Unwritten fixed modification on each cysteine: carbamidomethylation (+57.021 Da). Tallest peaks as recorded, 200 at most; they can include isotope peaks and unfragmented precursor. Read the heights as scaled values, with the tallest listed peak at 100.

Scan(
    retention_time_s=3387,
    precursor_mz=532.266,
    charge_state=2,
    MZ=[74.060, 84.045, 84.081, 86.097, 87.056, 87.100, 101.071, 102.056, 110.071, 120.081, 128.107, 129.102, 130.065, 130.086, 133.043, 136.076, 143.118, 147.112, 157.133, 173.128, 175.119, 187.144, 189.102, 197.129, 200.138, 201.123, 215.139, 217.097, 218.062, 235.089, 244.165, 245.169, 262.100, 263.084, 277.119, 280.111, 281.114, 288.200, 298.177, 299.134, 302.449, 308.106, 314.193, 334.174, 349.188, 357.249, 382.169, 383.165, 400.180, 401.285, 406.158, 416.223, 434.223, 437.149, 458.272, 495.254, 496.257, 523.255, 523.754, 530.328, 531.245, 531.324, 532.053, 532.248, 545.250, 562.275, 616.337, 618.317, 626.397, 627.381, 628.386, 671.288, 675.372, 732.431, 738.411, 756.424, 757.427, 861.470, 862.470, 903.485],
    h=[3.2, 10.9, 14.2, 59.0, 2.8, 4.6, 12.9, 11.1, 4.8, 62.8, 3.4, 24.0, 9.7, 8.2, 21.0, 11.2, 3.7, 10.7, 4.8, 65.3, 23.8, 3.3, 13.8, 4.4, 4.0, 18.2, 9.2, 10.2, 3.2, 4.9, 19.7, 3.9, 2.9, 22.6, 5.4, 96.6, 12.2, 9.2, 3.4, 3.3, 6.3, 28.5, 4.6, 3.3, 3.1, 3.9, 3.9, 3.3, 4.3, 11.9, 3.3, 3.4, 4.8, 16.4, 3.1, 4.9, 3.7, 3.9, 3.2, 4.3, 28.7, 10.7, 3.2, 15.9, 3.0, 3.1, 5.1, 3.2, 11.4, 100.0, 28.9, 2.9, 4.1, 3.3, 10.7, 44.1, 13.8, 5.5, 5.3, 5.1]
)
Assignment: CFEPQ(+0.98)LLR
Certainty: 99%
Modifications: deamidation on Q5 | Molecular formula: C47H74N12O14S | Calculated mass: 1062.5168 Da | Bonds covered: 7 of 7 | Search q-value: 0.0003 | Source protein: Coagulation factor XII (F12, P00748) | Organism: Homo sapiens | Residues whose order the peaks leave open: none
Peak assignments:
imm(E-H2O): 84.045
imm(L/I): 86.097
imm(L/I) isotope: 87.100
imm(E): 102.056
imm(F): 120.081
a1: 133.043
y1: 175.119
internal FE: 277.119
a2: 280.111
a2 isotope: 281.114
y2: 288.200
b2: 308.106
y5 2+: 314.193
y3: 401.285
b3: 437.149
precursor-H2O 2+: 523.255
precursor-H2O 2+ isotope: 523.754
y4: 530.328
y5: 627.381
y5 isotope: 628.386
y6-H2O: 738.411
y6: 756.424
y6 isotope: 757.427
y7: 903.485

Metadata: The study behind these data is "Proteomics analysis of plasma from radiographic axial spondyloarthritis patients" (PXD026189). Derived from Homo sapiens. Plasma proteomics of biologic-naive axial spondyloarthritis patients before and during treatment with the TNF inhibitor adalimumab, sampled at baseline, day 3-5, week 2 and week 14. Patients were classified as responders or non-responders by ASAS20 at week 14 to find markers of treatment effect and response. Conditions of this sample: material: depleted plasma; treatment: adalimumab; clinical group: axial spondyloarthritis, non-responder. Proteolysis was carried out with trypsin. What were the spectra measured on? Q Exactive HF.